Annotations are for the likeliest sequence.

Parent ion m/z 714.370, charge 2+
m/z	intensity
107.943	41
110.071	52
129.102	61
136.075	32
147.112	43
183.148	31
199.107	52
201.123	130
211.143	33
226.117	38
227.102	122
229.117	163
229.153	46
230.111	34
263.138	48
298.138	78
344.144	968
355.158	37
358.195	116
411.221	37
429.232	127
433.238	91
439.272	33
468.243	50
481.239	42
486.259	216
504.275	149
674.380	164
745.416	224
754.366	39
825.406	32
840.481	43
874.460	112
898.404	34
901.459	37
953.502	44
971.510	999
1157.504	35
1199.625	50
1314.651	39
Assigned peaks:
* 129.10 = y1-H2O+
* 147.11 = y1+
* 183.15 = int LP-CO
* 199.11 = int PE-CO
* 201.12 = a2+
* 211.14 = int LP
* 227.10 = int PE
* 229.12 = b2+
* 298.14 = int PEA
* 344.14 = b3+
* 355.16 = int PEAG
* 411.22 = int LPEA
* 433.24 = y4+
* 468.24 = int PEAGI
* 486.26 = y10++
* 504.28 = y5+
* 674.38 = y7+
* 745.42 = y8+
* 874.46 = y9+
* 953.50 = y10-H2O+
* 971.51 = y10+
* 1199.63 = y12+
* 1314.65 = y13+
Interpretation: IDDLPEAGIASQAK (0.99)
Mods: none; Elemental formula: C61H102N16O23; Explained intensity: 82%; Bond coverage: 10 of 13; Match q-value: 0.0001; Precursor neutral mass: 1426.725 Da; Residues whose order the peaks leave open: G8-I9, S11-A13

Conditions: This sample is of Actinia fragacea origin. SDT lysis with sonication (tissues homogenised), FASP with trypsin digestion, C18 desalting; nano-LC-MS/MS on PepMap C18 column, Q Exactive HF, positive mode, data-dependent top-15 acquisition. Sample conditions: extract: SDT buffer protein extract, trypsin digest. Digest: trypsin. Instrument: Q Exactive HF, HCD.